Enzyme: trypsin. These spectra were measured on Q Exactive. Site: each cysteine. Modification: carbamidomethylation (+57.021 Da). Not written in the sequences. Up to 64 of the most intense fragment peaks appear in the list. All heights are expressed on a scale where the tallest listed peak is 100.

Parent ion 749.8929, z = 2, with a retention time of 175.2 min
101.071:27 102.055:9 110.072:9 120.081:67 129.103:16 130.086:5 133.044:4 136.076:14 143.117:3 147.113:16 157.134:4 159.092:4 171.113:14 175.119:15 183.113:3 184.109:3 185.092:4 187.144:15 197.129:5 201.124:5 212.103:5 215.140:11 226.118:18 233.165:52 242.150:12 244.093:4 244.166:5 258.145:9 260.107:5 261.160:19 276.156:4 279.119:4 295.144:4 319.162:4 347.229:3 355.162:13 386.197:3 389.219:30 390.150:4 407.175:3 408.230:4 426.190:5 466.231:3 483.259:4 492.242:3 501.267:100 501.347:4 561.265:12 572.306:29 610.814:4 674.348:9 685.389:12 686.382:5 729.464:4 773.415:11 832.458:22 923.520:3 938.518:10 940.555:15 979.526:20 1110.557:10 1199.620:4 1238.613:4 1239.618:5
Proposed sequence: FIQMFFLAPQEK
Posterior probability: 99%
Mods: none
Monoisotopic mass: 1497.7690 Da
Mass error: +1.5 ppm
Bonds covered: 9 of 11
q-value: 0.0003
Measured neutral mass: 1497.771 Da
Fragment annotation: [(147.113, "y1"), (276.156, "y2"), (501.267, "y4"), (572.306, "y5"), (685.389, "y6"), (832.458, "y7"), (979.526, "y8"), (1110.557, "y9"), (261.160, "b2"), (389.219, "b3"), (129.103, "y1-H2O"), (130.086, "y1-NH3"), (258.145, "y2-H2O"), (483.259, "y4-H2O"), (610.814, "y10-H2O^2"), (233.165, "a2"), (226.118, "int. PQ"), (242.150, "int. IQ"), (260.107, "int. QM"), (279.119, "int. MF"), (295.144, "int. FF"), (355.162, "int. PQE"), (407.175, "int. QMF"), (408.230, "int. FFL"), (101.071, "imm(Q)"), (102.055, "imm(E)"), (120.081, "imm(F)")]